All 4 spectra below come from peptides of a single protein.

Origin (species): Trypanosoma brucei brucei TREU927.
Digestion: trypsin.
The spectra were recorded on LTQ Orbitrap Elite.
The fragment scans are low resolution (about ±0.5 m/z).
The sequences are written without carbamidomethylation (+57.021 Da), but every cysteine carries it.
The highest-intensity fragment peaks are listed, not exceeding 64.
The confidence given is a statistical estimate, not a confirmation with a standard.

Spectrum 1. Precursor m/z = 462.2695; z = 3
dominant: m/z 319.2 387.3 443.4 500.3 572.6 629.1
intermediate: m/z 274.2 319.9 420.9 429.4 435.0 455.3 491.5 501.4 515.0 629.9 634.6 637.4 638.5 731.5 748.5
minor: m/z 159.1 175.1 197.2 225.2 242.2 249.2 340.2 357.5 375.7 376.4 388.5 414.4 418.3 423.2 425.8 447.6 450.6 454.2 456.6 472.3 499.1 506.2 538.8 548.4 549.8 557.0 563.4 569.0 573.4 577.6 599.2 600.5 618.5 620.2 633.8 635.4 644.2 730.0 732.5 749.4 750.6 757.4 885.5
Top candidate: KLDDYLHLIVR
Probability correct: 0.99
Explained peaks: y1 at 175.1, y2 at 274.2, y3 at 387.3, y4 at 500.3, y5 at 637.4, y5++ at 319.2, y6 at 750.6, y8++ at 515.0, y9++ at 572.6, y10++ at 629.1, b2 at 242.2, b4 at 472.3, b6 at 748.5, b7 at 885.5, b7++ at 443.4, b2-NH3 at 225.2, b3-NH3 at 340.2, b4-NH3 at 455.3, y3 isotope at 388.5, y4 isotope at 501.4, y5 isotope at 638.5, b6 isotope at 749.4

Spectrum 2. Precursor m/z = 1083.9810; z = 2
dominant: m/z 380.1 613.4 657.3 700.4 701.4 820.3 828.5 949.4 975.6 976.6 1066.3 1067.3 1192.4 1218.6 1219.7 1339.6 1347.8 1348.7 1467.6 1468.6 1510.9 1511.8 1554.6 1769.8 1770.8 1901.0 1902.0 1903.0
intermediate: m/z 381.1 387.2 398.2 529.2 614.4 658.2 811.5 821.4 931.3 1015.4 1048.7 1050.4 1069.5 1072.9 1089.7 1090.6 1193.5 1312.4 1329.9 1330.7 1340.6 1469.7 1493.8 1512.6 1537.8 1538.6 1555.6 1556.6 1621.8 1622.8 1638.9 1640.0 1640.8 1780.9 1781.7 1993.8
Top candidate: HEMMQYEENFQSPELVR
Probability correct: 0.99
Explained peaks: y3 at 387.2, y5 at 613.4, y6 at 700.4, y7 at 828.5, y8 at 975.6, y9 at 1089.7, y10 at 1218.6, y11 at 1347.8, y12 at 1510.9, y13 at 1638.9, y14 at 1769.8, y15 at 1901.0, y16++ at 1015.4, b3 at 398.2, b4 at 529.2, b5 at 657.3, b6 at 820.3, b7 at 949.4, b9 at 1192.4, b10 at 1339.6, b11 at 1467.6, b12 at 1554.6, y7-NH3 at 811.5, y12-NH3 at 1493.8, y13-NH3 at 1621.8, b3-H2O at 380.1, b7-H2O at 931.3, b3-H2O isotope at 381.1, y5 isotope at 614.4, b5 isotope at 658.2, y6 isotope at 701.4, b6 isotope at 821.4, y9 isotope at 1090.6, b9 isotope at 1193.5, y10 isotope at 1219.7, b10 isotope at 1340.6, y11 isotope at 1348.7, b11 isotope at 1468.6, y12 isotope at 1511.8, b12 isotope at 1555.6, y13-NH3 isotope at 1622.8, y13 isotope at 1640.0, y14 isotope at 1770.8, y15 isotope at 1902.0

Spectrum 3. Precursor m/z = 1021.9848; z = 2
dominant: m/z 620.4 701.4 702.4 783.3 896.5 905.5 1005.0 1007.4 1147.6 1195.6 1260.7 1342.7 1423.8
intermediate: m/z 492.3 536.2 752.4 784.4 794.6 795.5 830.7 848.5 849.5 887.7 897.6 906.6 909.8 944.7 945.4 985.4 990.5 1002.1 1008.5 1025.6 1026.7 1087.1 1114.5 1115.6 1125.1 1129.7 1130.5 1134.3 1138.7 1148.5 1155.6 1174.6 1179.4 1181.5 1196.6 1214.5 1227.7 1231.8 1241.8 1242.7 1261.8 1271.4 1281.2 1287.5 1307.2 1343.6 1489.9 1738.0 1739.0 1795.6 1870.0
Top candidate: (pyro)-QIQSNFFGLELYQDAMR
Probability correct: 0.99
Explained peaks: y4 at 492.3, y5 at 620.4, y6 at 783.3, y7 at 896.5, y8 at 1025.6, y9 at 1138.7, y10 at 1195.6, y11 at 1342.7, y12 at 1489.9, b6 at 701.4, b7 at 848.5, b8 at 905.5, b10 at 1147.6, b11 at 1260.7, b12 at 1423.8, b15 at 1738.0, b5-H2O at 536.2, b10-H2O at 1129.7, b11-H2O at 1242.7, a9 at 990.5, b6 isotope at 702.4, y6 isotope at 784.4, y7 isotope at 897.6, b8 isotope at 906.6, y8 isotope at 1026.7, b10 isotope at 1148.5, y10 isotope at 1196.6, b11 isotope at 1261.8, y11 isotope at 1343.6, b15 isotope at 1739.0

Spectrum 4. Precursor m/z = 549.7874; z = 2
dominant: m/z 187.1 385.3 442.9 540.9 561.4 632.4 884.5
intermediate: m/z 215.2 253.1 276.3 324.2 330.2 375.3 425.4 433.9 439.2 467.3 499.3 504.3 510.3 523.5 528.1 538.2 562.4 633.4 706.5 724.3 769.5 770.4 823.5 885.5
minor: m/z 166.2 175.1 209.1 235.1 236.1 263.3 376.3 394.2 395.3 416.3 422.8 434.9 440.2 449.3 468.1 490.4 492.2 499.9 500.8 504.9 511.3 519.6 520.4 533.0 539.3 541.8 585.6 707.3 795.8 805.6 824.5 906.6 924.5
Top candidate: TIDHAWVTR
Probability correct: 0.99
Explained peaks: y1 at 175.1, y2 at 276.3, y3 at 375.3, y4 at 561.4, y5 at 632.4, y6 at 769.5, y6++ at 385.3, y7 at 884.5, y7++ at 442.9, b2 at 215.2, b3 at 330.2, b4 at 467.3, b5 at 538.2, b6 at 724.3, b7 at 823.5, b8 at 924.5, y7-H2O++ at 433.9, b4-H2O at 449.3, b5-H2O at 520.4, b7-H2O at 805.6, b8-H2O at 906.6, a2 at 187.1, a5 at 510.3, precursor-H2O++ at 540.9, y3 isotope at 376.3, b5 isotope at 539.3, y4 isotope at 562.4, y5 isotope at 633.4, y6 isotope at 770.4, b7 isotope at 824.5, y7 isotope at 885.5

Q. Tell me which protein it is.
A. Large ribosomal subunit protein mL46 (Tb07.26A24.460, Q57X87).

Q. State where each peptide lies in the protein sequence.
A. QIQSNFFGLELYQDAMR (109-125), KLDDYLHLIVR (169-179), TIDHAWVTR (258-266), HEMMQYEENFQSPELVR (267-283).

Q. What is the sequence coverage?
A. 18%, that is 54 of 296 residues.